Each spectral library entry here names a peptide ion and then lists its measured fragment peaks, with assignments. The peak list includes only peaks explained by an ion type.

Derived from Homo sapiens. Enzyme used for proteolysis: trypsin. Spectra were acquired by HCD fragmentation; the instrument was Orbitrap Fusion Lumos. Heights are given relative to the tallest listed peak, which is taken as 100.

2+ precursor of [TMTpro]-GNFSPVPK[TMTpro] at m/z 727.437
305.214/8 whole tag
362.236/5 b_1
448.285/2 a_2
451.320/8 y_1
476.279/10 b_2
548.373/100 y_2
595.353/9 a_3
623.348/16 b_3
647.443/2 y_3
682.384/6 a_4
692.369/5 b_4-H2O
710.380/33 b_4
718.432/3 p-H2O 2+
718.925/5 p-NH3 2+
744.495/21 y_4
789.423/3 b_5-H2O
807.432/3 b_5
831.527/9 y_5
878.506/15 a_6
889.475/2 b_6-NH3
906.501/47 b_6
978.596/3 y_6
1092.637/2 y_7
Chance of being right: 99%

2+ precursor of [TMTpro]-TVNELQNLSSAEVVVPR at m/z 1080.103
175.119/16 y_1
255.145/25 y_2-NH3
272.172/68 y_2
305.214/21 whole tag
371.240/24 y_3
378.267/10 a_1
406.262/70 b_1
470.309/21 y_4
477.335/10 a_2
505.331/42 b_2
569.377/41 y_5
619.373/29 b_3
720.421/16 a_4
748.416/55 b_4
769.456/11 y_7
856.488/13 y_8
861.500/50 b_5
943.521/49 y_9
961.564/10 a_6
989.558/39 b_6
1056.603/19 y_10
1071.597/61 p-NH3 2+
1072.092/100 p-NH3 2+ 13C
1103.601/26 b_7
1170.647/36 y_11
1171.649/40 y_11 13C
1216.685/28 b_8
1298.706/36 y_12
1299.708/45 y_12 13C
1411.788/37 y_13
1540.830/15 y_14
1541.835/24 y_14 13C
1590.829/11 b_12
1591.833/15 b_12 13C
1654.869/31 y_15
1753.941/20 y_16
1788.963/10 b_14
1789.965/14 b_14 13C
Chance of being right: 99%

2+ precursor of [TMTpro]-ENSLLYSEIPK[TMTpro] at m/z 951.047
136.075/2 imm. Y
305.214/5 whole tag
406.262/2 a_1
434.257/10 b_1
451.320/7 y_1
548.301/6 b_2
548.373/100 y_2
607.337/2 a_3
617.321/1 b_3-H2O
635.332/12 b_3
661.457/11 y_3
720.421/7 a_4
730.406/3 b_4-H2O
748.416/26 b_4
790.500/3 y_4
833.505/3 a_5
843.497/1 b_5-H2O
861.500/36 b_5
877.531/12 y_5
942.042/3 p-H2O 2+
942.537/4 p-NH3 2+
996.567/3 a_6
1024.563/21 b_6
1040.594/12 y_6
1093.584/4 b_7-H2O
1111.595/10 b_7
1153.678/6 y_7
1212.643/4 a_8
1222.628/13 b_8-H2O
1240.638/36 b_8
1266.762/1 y_8
1325.726/4 a_9
1335.714/2 b_9-H2O
1336.697/2 b_9-NH3
1353.721/32 b_9
1467.836/2 y_10
Chance of being right: 99%